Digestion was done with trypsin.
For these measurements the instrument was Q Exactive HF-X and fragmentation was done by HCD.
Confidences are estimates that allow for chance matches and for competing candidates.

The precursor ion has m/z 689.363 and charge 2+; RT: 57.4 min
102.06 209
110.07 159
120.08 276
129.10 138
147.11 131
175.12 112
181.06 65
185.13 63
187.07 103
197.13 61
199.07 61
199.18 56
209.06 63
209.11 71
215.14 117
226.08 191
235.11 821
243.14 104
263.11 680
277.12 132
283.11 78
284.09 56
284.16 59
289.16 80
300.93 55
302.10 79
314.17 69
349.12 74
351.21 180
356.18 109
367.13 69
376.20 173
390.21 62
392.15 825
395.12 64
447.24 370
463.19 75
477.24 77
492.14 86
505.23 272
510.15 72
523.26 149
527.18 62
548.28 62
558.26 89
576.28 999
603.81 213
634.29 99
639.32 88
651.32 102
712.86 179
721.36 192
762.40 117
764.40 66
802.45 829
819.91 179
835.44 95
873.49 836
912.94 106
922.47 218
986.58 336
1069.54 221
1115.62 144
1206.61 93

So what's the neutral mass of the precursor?
1376.711 Da, the result of (m/z minus 1.00728) times 2.

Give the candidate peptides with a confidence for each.
DFELALIEASNR [99%]

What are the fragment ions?
102.06 → E immonium
120.08 → F immonium
175.12 → y1
185.13 → internal LA
215.14 → internal EL-CO
235.11 → a2
243.14 → internal EL
263.11 → b2
277.12 → internal FE
289.16 → y2
314.17 → internal ELA
376.20 → y3
390.21 → internal FEL
392.15 → b3
447.24 → y4
477.24 → a4
505.23 → b4
558.26 → b5-H2O
576.28 → y5
802.45 → y7
873.49 → y8
986.58 → y9
1115.62 → y10